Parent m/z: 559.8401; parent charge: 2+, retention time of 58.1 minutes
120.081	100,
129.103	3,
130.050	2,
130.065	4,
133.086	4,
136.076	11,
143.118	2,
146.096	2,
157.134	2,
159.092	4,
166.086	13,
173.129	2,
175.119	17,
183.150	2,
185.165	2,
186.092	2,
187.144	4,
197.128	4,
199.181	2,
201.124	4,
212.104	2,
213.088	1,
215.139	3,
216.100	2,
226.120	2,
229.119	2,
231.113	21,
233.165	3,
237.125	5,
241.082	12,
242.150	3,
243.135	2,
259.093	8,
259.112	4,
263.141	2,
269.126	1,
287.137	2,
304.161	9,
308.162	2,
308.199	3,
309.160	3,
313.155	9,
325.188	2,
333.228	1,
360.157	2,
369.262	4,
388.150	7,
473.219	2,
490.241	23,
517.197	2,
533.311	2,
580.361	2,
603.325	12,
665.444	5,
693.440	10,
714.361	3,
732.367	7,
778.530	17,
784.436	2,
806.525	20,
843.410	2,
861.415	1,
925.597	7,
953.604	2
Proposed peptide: VLRPGGLLFF
Assignment confidence: 0.99
Formula: C56H87N13O11
Precursor error: +0.8 ppm
Share of listed intensity explained: 44%
Bonds covered: 5 of 9
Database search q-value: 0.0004
Taxon: Mus musculus
Neutral mass: 1117.666 Da
Cleavage: one end was not made by the enzyme
Fragment assignments: 120.081 (imm(F)), 166.086 (y1), 185.165 (a2), 212.104 (PGG internal), 313.155 (y2), 325.188 (PGGL internal), 369.262 (b3), 580.361 (b6), 665.444 (a7), 693.440 (b7), 778.530 (a8), 806.525 (b8)

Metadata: The sample was obtained from Mus musculus. Conditions of this sample: material: kidney mitochondrial membranes; genotype: Ndufs4 knockout (-/-); health: Leigh syndrome model; time: age 4-5 weeks. Proteolytic enzyme: trypsin. MS2 spectra: HCD, acquired on Q Exactive HF.